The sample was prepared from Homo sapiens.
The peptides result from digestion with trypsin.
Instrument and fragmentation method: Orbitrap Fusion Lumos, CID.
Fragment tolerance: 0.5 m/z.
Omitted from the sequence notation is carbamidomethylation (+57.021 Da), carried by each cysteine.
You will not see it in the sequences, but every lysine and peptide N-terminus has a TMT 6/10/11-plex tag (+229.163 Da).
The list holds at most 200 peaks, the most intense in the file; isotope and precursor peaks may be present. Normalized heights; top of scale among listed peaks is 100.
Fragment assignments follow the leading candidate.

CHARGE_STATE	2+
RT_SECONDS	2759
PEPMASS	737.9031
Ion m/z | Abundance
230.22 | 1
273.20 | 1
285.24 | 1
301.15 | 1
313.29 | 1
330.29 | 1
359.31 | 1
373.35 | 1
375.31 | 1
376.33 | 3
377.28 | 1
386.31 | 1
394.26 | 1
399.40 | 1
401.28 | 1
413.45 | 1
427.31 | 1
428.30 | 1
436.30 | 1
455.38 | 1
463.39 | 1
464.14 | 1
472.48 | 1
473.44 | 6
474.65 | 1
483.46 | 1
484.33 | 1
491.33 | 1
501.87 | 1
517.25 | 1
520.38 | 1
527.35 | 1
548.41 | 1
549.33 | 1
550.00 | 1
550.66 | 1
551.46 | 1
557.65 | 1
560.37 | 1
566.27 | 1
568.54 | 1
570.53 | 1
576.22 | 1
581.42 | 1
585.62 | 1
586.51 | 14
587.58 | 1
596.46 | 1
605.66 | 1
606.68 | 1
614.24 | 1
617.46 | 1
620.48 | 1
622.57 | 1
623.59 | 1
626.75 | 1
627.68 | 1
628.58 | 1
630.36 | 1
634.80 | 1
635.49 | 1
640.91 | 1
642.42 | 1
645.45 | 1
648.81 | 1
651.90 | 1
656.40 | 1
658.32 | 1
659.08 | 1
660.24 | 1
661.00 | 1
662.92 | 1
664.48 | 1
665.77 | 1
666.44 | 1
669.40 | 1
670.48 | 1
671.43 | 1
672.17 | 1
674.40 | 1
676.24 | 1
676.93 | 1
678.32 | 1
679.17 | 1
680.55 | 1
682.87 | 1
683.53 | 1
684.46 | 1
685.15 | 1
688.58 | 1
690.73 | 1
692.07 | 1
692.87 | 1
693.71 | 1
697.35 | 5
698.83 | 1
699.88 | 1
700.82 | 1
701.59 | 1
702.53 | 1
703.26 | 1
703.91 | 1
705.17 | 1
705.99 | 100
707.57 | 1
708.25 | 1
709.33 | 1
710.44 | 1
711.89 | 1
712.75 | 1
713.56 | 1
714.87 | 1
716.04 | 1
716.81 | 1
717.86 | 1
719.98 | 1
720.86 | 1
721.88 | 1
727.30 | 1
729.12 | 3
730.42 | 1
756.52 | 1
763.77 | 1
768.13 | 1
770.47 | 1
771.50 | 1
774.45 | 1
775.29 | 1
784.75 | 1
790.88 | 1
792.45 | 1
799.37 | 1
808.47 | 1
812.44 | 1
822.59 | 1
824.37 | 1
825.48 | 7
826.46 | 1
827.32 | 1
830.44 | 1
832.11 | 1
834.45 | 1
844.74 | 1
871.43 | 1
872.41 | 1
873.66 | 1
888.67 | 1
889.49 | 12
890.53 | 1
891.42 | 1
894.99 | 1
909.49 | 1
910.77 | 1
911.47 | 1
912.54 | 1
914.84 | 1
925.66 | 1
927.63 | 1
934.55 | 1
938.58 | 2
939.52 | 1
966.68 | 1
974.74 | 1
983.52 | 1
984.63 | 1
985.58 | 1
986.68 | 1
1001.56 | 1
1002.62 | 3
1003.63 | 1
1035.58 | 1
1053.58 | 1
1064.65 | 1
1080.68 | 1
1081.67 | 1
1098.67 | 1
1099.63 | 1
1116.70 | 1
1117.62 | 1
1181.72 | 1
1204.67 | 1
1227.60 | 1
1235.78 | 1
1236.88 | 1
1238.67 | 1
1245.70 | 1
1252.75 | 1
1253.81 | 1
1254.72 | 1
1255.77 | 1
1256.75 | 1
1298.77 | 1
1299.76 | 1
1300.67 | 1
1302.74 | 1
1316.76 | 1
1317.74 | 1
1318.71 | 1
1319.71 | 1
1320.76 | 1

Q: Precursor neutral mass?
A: (m/z − 1.00728) × 2 = 1473.792 Da.

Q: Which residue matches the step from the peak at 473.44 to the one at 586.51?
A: The separation is 113.07, consistent with leucine or isoleucine (L/I) at residue mass 113.08.

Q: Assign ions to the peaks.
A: 376.33 [y1] | 473.44 [y2] | 586.51 [y3] | 889.49 [b6] | 1002.62 [b7] | 729.12 [parent-H2O(2+)] | 377.28 [y1 iso1] | 587.58 [y3 iso1] | 890.53 [b6 iso1] | 1003.63 [b7 iso1]

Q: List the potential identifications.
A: M(ox)NGPEDLPK
Conf.: secure, 99%

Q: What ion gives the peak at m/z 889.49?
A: Identity of m/z 889.49: b6 - the first 6 residues (MNGPED), charge 1+.